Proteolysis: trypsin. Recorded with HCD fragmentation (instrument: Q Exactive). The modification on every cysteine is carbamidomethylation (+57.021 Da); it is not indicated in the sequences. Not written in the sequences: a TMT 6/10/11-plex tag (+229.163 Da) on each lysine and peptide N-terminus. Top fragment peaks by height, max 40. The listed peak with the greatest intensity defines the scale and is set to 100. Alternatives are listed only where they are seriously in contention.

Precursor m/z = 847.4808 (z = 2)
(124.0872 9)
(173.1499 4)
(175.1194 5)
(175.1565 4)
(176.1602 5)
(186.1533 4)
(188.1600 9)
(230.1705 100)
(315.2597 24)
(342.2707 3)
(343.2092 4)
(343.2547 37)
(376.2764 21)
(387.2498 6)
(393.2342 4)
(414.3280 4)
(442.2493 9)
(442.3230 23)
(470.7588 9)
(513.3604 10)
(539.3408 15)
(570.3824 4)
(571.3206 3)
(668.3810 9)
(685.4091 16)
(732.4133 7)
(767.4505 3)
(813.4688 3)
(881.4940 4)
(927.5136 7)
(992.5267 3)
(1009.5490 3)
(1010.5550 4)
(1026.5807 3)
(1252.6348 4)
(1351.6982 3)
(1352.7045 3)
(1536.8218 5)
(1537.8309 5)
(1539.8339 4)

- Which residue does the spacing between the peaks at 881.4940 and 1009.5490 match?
  The gap comes to 128.0550. The residue that fits is glutamine (Q), residue mass 128.0586.

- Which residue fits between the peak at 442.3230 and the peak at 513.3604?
  Delta = 71.0374; match: alanine (A) (residue mass 71.0371).

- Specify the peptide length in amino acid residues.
  Its length is 11 residues.

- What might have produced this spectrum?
  1. IVAGDQNVEYK (0.99)

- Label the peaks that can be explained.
  tag ion 230.1705
b1 343.2547
a1 315.2597
b2 442.3230
y1 376.2764
b5 685.4091
y2 539.3408
b3 513.3604
y3 668.3810
b7 927.5136
b4 570.3824
a2 414.3280
y5 881.4940
y9 1252.6348
y4 767.4505
y6 1009.5490
b6 813.4688
y10 iso1 1352.7045
y10 1351.6982
b8 1026.5807
y6-NH3 992.5267

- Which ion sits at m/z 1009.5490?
  The peak at m/z 1009.5490 belongs to y6, i.e. the last 6 residues (QNVEYK), charge 1+.

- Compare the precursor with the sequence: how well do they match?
  Calculated m/z 847.4799 implies an error of +1.1 ppm.

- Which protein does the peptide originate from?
  Four and a half LIM domains protein 1 (Fhl1, P97447), residues 108 to 118.

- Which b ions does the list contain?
  b1, b2, b3, b4, b5, b6, b7 and b8.